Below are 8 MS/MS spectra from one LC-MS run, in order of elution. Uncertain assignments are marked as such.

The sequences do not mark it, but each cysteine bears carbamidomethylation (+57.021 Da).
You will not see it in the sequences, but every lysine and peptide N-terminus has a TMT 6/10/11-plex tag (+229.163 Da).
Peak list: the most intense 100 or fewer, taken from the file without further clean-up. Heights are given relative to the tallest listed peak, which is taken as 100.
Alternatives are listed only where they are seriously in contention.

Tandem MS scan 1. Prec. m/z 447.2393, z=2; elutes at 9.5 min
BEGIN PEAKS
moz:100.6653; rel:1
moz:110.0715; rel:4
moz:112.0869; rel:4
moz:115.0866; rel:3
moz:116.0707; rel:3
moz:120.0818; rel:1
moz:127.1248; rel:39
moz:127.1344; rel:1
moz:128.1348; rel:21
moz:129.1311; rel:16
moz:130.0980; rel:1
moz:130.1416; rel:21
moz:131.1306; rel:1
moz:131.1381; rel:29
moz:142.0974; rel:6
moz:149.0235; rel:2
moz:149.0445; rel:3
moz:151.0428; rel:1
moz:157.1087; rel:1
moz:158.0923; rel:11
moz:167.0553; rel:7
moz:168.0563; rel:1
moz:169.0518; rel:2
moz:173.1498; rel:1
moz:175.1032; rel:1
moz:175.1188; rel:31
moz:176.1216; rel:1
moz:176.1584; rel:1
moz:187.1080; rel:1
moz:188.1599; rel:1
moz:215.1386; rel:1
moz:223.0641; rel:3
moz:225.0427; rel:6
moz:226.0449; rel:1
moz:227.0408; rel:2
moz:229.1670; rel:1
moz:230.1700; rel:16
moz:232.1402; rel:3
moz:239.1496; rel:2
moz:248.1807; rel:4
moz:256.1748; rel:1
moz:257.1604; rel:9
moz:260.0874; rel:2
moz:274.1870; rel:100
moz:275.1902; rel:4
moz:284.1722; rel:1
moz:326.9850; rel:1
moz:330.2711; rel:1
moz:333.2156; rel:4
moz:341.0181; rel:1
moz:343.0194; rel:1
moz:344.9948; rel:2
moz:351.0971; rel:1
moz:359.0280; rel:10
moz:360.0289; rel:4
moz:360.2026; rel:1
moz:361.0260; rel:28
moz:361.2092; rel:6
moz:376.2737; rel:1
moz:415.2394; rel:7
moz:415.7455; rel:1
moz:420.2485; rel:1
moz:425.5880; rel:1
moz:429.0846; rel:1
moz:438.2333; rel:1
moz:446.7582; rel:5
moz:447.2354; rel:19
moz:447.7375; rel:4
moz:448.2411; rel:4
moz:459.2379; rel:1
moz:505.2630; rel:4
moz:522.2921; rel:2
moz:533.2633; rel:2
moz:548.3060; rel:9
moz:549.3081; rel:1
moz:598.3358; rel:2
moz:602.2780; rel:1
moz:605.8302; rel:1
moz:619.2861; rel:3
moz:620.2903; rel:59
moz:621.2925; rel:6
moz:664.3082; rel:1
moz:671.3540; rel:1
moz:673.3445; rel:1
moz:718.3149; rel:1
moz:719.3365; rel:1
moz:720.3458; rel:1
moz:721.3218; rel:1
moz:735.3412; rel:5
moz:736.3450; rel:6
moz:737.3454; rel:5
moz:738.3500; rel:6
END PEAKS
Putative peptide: unassigned

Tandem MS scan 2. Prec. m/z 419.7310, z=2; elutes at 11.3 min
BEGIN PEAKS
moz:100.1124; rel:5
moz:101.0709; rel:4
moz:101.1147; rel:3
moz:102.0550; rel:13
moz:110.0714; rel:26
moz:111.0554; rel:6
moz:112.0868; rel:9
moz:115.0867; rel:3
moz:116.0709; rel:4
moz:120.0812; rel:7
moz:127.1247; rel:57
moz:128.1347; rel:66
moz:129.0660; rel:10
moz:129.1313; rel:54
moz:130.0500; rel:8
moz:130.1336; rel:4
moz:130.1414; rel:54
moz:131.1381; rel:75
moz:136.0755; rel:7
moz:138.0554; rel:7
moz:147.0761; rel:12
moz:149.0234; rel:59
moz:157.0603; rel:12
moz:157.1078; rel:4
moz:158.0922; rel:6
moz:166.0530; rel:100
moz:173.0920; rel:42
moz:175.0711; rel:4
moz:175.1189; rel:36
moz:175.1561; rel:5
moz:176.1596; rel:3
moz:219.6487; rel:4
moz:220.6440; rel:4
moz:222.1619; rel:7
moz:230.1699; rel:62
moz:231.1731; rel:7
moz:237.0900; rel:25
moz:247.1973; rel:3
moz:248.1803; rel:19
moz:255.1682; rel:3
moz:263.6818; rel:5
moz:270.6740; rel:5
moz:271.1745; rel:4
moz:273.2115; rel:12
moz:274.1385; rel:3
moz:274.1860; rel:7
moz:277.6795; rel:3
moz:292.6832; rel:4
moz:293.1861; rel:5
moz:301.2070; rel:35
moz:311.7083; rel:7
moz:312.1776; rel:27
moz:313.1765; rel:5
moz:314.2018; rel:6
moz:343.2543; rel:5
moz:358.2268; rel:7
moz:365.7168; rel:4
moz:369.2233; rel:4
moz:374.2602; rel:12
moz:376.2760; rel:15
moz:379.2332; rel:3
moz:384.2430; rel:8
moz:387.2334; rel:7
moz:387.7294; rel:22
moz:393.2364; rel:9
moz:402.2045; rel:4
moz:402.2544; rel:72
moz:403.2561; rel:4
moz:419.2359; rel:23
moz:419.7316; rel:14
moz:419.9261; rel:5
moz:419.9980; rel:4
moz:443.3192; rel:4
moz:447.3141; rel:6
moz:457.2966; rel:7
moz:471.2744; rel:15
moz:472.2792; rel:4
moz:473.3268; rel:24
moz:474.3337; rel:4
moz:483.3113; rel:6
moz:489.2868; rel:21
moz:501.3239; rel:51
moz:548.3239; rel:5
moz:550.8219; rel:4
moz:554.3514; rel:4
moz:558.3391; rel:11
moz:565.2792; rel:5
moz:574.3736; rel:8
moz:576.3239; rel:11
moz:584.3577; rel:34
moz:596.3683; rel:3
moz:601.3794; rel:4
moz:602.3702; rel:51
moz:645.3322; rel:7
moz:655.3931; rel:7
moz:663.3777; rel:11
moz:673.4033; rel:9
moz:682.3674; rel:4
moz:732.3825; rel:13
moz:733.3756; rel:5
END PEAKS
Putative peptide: no reliable match

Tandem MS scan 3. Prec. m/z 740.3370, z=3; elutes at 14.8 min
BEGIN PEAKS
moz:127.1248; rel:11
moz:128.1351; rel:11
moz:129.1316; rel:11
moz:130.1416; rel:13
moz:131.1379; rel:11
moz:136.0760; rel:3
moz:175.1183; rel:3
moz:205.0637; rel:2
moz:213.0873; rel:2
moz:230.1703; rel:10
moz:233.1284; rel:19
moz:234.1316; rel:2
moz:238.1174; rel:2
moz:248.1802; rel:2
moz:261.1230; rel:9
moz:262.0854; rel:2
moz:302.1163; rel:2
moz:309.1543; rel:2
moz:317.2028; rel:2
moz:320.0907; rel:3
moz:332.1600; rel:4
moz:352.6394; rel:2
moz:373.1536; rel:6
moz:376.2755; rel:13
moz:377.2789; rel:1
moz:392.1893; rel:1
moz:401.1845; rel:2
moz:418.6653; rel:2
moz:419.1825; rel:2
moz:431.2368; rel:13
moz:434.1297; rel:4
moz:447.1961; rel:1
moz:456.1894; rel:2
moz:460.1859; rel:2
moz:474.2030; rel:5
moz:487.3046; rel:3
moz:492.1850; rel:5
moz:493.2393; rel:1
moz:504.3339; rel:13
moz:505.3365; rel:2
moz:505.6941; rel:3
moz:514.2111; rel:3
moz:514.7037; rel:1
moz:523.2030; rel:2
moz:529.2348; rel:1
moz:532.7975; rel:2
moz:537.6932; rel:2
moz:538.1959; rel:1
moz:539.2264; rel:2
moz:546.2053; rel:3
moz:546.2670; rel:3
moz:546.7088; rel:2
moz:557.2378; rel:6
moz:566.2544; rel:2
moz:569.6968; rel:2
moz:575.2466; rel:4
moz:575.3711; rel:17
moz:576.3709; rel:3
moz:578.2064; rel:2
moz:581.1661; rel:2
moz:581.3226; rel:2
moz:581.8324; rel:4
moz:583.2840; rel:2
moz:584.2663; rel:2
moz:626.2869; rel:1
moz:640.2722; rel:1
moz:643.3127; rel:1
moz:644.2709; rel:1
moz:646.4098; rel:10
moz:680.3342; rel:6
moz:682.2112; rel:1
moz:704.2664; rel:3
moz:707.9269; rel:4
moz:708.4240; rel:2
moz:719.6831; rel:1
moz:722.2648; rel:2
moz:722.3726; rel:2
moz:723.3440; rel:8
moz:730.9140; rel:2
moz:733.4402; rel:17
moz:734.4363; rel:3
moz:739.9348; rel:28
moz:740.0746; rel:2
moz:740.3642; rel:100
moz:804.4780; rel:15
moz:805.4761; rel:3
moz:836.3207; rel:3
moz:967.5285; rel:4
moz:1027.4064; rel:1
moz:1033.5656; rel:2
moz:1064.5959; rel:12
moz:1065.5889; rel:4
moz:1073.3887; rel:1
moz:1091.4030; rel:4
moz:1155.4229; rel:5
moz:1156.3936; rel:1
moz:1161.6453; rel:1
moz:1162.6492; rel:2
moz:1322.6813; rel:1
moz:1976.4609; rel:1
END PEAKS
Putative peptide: none found

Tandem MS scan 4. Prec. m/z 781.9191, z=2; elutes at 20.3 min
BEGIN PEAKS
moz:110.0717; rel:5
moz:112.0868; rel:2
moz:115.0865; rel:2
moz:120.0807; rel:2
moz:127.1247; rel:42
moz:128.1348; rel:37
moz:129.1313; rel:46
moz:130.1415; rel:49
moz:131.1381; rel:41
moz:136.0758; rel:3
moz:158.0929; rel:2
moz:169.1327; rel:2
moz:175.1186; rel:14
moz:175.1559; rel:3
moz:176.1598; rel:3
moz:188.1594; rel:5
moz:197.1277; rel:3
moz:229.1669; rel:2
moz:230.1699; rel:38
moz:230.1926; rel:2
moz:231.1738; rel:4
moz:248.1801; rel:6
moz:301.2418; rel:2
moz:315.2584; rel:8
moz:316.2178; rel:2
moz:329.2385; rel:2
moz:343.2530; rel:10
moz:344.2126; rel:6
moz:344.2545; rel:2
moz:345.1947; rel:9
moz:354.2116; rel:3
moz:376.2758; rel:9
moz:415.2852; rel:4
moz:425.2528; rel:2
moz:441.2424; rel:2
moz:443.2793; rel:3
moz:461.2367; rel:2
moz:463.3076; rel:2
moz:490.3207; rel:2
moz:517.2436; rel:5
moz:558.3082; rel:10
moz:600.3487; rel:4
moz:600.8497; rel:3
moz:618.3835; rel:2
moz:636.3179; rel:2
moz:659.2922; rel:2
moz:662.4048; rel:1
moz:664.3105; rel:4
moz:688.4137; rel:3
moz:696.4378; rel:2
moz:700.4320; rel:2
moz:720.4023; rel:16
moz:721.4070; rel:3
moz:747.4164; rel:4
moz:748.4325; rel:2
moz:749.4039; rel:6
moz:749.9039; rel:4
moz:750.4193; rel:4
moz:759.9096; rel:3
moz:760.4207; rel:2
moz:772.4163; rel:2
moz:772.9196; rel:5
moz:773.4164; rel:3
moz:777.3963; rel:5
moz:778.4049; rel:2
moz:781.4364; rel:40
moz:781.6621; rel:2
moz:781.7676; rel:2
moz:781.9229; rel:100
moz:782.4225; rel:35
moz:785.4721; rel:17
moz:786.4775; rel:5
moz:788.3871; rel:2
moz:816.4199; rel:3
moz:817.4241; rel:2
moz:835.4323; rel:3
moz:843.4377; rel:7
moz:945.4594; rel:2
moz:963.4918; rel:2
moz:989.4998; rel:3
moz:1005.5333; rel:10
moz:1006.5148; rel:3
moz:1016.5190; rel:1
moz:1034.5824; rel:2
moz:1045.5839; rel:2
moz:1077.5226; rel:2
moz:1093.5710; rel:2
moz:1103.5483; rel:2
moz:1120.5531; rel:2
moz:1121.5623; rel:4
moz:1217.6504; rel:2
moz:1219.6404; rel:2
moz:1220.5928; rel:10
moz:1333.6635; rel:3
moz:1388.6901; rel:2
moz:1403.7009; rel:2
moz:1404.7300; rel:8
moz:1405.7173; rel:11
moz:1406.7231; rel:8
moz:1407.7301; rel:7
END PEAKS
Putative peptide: IFQESEGTPVAR - 75%
Peaks accounted for:
imm(R-NH3)	112.0868
imm(F)	120.0807
tag reporter	127.1247
tag reporter	128.1348
tag reporter	129.1313
tag reporter	130.1415
tag reporter	131.1381
y1-NH3	158.0929
y1	175.1186
intact tag	230.1699
intact tag M+1	231.1738
a1	315.2584
b1	343.2530
b1 M+1	344.2545
y4-NH3	425.2528
b2	490.3207
y6	600.3487
b3	618.3835
b4	747.4164
p-H2O^2+	772.9196
p-H2O^2+ M+1	773.4164
p^2+	781.9229
p^2+ M+1	782.4225
y8	816.4199
y8 M+1	817.4241
y9	945.4594
b6	963.4918
a8	1093.5710
b8-H2O	1103.5483
b8	1121.5623
y11	1220.5928

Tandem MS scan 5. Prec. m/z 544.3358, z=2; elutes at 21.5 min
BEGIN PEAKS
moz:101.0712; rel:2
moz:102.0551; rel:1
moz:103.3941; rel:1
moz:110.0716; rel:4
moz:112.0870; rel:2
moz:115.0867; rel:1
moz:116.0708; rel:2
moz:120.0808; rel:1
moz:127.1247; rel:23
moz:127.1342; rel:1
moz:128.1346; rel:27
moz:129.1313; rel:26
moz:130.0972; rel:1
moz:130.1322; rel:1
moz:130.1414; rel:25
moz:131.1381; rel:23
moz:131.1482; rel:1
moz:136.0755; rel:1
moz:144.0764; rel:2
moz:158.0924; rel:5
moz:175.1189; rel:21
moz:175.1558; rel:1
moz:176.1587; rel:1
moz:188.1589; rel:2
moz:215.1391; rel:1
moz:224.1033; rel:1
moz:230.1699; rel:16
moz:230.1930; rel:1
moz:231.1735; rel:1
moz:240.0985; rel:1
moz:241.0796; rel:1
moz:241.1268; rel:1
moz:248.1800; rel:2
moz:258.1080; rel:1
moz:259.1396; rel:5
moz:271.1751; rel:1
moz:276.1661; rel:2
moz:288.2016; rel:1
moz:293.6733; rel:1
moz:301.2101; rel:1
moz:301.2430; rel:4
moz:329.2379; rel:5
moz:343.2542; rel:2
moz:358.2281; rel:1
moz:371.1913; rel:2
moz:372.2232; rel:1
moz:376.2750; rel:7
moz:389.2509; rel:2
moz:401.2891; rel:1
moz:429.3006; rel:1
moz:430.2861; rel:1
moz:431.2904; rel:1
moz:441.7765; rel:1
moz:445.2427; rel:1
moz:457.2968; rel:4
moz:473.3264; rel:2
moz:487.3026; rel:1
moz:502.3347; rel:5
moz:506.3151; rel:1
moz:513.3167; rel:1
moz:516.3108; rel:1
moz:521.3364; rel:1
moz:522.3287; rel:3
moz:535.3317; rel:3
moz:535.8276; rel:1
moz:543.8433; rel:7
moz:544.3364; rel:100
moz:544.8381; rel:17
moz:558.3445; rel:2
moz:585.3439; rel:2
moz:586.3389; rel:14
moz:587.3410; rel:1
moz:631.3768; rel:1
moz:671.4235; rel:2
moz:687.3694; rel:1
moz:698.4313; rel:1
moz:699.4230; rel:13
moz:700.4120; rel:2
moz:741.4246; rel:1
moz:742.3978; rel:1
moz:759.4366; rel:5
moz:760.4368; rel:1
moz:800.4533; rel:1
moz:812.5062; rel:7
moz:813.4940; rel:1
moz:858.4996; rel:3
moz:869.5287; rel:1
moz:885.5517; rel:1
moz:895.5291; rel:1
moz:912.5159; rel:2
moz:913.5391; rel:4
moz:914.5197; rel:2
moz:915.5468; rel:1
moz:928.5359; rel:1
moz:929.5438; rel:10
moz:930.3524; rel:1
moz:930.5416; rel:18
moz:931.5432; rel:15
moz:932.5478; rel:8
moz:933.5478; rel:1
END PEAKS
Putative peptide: VQELLTR - 90%
Peaks accounted for:
imm(Q)	101.0712
imm(E)	102.0551
imm(R-NH3)	112.0870
tag reporter	127.1247
tag reporter	127.1342
tag reporter	128.1346
tag reporter	129.1313
tag reporter	130.1322
tag reporter	130.1414
tag reporter	131.1381
tag reporter	131.1482
y1-NH3	158.0924
y1	175.1189
int. LT	215.1391
intact tag	230.1699
intact tag M+1	231.1735
int. QE-H2O	240.0985
int. QE	258.1080
y2-NH3	259.1396
y2	276.1661
a1	301.2430
b1	329.2379
int. QEL	371.1913
y3-NH3	372.2232
y3	389.2509
a2	429.3006
b2	457.2968
y4	502.3347
p-H2O^2+	535.3317
p^2+	544.3364
p^2+ M+1	544.8381
a3	558.3445
b3	586.3389
b3 M+1	587.3410
y5	631.3768
a4	671.4235
b4	699.4230
y6-H2O	741.4246
y6	759.4366
y6 M+1	760.4368
b5	812.5062

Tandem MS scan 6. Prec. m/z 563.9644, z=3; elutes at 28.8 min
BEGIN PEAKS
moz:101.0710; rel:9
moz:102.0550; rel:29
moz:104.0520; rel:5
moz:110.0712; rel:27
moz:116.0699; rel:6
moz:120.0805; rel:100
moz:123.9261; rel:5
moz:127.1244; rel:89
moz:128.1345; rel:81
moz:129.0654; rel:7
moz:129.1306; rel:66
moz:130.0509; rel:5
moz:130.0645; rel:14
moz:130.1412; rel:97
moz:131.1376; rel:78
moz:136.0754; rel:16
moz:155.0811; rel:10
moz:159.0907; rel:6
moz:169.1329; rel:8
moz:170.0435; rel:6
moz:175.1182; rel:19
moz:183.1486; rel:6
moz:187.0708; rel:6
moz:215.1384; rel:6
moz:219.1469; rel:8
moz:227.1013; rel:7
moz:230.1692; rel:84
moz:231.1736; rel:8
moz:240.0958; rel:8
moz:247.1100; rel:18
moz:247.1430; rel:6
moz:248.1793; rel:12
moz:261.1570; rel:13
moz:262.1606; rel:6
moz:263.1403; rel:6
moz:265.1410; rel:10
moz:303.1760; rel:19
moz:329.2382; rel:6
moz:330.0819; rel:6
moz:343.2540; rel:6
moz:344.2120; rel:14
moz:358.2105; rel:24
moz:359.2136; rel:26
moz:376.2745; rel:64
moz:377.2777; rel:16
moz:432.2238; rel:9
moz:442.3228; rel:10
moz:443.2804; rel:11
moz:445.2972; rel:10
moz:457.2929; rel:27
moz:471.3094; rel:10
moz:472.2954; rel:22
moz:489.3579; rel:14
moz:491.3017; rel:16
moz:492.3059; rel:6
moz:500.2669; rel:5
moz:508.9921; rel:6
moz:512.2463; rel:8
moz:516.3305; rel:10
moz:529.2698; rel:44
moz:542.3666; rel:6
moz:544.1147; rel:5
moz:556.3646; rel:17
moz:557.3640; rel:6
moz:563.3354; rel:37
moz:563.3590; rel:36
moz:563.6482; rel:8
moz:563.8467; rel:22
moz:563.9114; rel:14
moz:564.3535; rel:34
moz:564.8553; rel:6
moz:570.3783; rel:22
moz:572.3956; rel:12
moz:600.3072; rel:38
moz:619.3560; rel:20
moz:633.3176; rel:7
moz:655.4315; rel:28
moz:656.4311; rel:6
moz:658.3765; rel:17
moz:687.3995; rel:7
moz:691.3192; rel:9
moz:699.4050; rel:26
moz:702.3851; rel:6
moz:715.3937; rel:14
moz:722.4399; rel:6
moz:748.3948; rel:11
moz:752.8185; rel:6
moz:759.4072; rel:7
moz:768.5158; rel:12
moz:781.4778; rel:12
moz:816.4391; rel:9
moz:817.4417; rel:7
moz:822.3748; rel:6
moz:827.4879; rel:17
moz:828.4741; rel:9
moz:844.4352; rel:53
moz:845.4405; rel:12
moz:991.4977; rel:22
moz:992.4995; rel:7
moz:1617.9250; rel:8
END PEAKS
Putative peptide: ELWGEFVAPEQR - 99%
Peaks accounted for:
imm(Q)	101.0710
imm(E)	102.0550
imm(F)	120.0805
tag reporter	127.1244
tag reporter	128.1345
tag reporter	129.1306
tag reporter	130.1412
tag reporter	131.1376
imm(W)	159.0907
y1	175.1182
intact tag	230.1692
intact tag M+1	231.1736
y4^2+	265.1410
y2	303.1760
b1	359.2136
b2	472.2954
y4-NH3	512.2463
y4	529.2698
y5	600.3072
b3	658.3765
a4	687.3995
b4	715.3937
a5	816.4391
a5 M+1	817.4417
b5	844.4352
p^2+	845.4405
b6	991.4977
b6 M+1	992.4995

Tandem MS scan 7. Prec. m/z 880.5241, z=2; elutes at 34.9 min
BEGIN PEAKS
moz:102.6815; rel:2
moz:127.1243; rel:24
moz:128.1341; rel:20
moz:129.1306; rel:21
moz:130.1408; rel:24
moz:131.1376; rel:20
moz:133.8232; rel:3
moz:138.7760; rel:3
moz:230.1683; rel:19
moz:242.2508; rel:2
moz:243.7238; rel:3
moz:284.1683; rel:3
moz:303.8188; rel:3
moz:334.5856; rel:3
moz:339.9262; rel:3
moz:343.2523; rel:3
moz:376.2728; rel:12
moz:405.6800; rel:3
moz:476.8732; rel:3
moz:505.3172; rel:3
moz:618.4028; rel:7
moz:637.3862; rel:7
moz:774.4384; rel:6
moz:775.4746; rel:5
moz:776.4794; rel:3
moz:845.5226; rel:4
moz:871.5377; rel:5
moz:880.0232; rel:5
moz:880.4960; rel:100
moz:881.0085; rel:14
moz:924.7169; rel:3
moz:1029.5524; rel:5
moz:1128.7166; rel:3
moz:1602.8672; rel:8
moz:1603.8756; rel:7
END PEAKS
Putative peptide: LCEGILNILEK - 95%
Peaks accounted for:
tag reporter	127.1243
tag reporter	128.1341
tag reporter	129.1306
tag reporter	130.1408
tag reporter	131.1376
intact tag	230.1683
b1	343.2523
y1	376.2728
y2	505.3172
y3	618.4028
y5	845.5226
b7	1029.5524
y8	1128.7166

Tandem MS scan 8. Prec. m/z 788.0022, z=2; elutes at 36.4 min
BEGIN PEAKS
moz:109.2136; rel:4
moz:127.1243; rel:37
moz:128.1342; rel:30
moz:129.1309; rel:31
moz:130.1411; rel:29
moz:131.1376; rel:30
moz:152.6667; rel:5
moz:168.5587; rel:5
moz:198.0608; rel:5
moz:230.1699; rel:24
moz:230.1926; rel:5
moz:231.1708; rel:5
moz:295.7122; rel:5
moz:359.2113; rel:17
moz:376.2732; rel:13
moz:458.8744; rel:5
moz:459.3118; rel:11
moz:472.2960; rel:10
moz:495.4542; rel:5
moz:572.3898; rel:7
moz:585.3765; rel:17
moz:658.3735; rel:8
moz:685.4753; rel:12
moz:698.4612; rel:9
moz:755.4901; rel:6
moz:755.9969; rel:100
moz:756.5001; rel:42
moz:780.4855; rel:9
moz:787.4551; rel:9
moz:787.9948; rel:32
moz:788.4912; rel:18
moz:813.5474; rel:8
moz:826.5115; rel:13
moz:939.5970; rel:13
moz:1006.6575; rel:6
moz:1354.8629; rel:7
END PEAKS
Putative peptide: ELLLQLLM[Oxidation]K - 95%
Peaks accounted for:
tag reporter	127.1243
tag reporter	128.1342
tag reporter	129.1309
tag reporter	130.1411
tag reporter	131.1376
intact tag	230.1699
intact tag M+1	231.1708
b1	359.2113
y1	376.2732
y2-CH4SO	459.3118
b2	472.2960
y3-CH4SO	572.3898
b3	585.3765
y4-CH4SO	685.4753
b4	698.4612
p-CH4SO^2+	755.9969
p-CH4SO^2+ M+1	756.5001
p^2+	787.9948
p^2+ M+1	788.4912
b5	826.5115
b6	939.5970

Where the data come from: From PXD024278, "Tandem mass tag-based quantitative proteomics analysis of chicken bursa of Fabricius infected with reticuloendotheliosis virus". The sample under study is from Gallus gallus. Digested with trypsin. How were the spectra acquired? On Q Exactive Plus, using HCD.